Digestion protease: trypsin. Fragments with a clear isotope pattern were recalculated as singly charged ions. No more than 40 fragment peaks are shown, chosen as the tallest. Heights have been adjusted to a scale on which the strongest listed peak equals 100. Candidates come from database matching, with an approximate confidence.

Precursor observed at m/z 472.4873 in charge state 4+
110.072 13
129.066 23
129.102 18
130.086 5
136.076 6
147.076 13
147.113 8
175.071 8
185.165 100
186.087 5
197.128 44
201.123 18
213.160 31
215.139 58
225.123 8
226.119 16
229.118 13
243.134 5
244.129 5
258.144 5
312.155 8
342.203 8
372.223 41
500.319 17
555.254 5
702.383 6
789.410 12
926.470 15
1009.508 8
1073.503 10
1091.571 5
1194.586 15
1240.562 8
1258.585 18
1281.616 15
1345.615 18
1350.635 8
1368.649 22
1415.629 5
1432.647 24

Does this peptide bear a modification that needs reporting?
Yes, the following: oxidation on M9.

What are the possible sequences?
LVEISSGQM(ox)HSSDKPQK
Probability correct: 0.99

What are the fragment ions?
147.113 → y1
372.223 → y3
500.319 → y4
702.383 → y6
789.410 → y7
926.470 → y8
1073.503 → y9
1258.585 → y11
1345.615 → y12
1432.647 → y13
213.160 → b2
342.203 → b3
129.102 → y1-H2O
130.086 → y1-NH3
258.144 → y2-NH3
1009.508 → y9-CH4SO
1194.586 → y11-CH4SO
1281.616 → y12-CH4SO
1368.649 → y13-CH4SO
1415.629 → y13-NH3
185.165 → a2
147.076 → int. SS-CO
175.071 → int. SS
186.087 → int. GQ
201.123 → int. IS
215.139 → int. EI-CO
225.123 → int. EI-H2O
226.119 → int. PQ
229.118 → int. VE
243.134 → int. EI
244.129 → int. DK
110.072 → H immonium

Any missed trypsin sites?
Missed sites: 0.

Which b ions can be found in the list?
b2 and b3.

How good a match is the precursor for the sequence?
The deviation from the calculated m/z of 472.4874 is -0.1 ppm.